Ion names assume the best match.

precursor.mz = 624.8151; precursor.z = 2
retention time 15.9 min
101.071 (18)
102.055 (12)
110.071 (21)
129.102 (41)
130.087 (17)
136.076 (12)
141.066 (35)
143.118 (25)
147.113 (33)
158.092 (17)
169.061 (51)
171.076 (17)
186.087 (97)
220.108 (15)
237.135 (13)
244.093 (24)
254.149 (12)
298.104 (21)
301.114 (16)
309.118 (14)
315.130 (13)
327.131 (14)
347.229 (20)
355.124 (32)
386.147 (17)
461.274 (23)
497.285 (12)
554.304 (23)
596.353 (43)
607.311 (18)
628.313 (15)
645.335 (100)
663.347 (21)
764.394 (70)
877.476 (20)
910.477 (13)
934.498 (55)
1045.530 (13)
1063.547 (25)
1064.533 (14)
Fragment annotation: [(101.07, "Q immonium"), (129.10, "y1-18"), (130.09, "y1-17"), (147.11, "y1"), (169.06, "b2-18"), (298.10, "b3-17"), (301.11, "internal-DQG"), (315.13, "b3"), (355.12, "b4-17"), (663.35, "y5"), (764.39, "y6"), (877.48, "y7"), (934.50, "y8"), (1045.53, "y9-17")]
Ranking:
#1 ADQGLTIQM(+15.99)QK	99%
Chemical formula: C51H89N15O19S
Precursor mass error: -1.9 ppm
Matched intensity: 39%
Bonds covered: 5 of 10
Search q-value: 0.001
Observed mass: 1247.616 Da
Order taken from the database: A1-Q3, I7-Q10

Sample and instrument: The digest was prepared with trypsin. The instrument was Orbitrap Exploris 480.